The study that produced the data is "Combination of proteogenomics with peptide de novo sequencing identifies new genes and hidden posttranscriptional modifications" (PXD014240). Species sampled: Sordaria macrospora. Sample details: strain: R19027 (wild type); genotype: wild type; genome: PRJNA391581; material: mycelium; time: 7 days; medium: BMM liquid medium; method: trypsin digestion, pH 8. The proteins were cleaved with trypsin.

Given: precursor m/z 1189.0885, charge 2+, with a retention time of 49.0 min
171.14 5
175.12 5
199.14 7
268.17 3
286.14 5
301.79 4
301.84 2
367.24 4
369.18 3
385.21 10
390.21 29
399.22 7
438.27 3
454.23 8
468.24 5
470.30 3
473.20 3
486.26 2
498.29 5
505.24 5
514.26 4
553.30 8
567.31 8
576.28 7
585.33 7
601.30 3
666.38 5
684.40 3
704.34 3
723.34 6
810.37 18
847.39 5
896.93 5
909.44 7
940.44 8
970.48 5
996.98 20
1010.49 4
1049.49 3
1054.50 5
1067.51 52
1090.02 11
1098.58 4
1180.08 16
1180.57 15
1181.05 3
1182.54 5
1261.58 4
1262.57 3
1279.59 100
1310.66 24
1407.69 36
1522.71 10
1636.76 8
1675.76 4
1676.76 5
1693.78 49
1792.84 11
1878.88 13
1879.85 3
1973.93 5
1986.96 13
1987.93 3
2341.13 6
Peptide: VVADLSVGNDKPDGTVSFADTNR [confident]
Organism: Sordaria macrospora
Interpreted peaks:
175.12  y1
199.14  b2
286.14  int(VAD)
385.21  b4
390.21  y3
399.22  int(VADL)
470.30  a5
498.29  b5
505.24  y4
567.31  b6-H2O
576.28  y5
585.33  b6
666.38  b7-H2O
684.40  b7
704.34  y13(2+)
723.34  y6
810.37  y7
847.39  y16(2+)
896.93  y17(2+)
909.44  y8
940.44  y18(2+)
970.48  b10
996.98  y19(2+)
1010.49  y9
1054.50  y20(2+)
1067.51  y10
1090.02  y21(2+)
1098.58  b11
1180.08  prec-H2O(2+)
1180.57  prec-NH3(2+)
1182.54  y11
1261.58  y12-H2O
1262.57  y12-NH3
1279.59  y12
1310.66  b13
1407.69  y13
1522.71  y14
1636.76  y15
1675.76  y16-H2O
1676.76  y16-NH3
1693.78  y16
1792.84  y17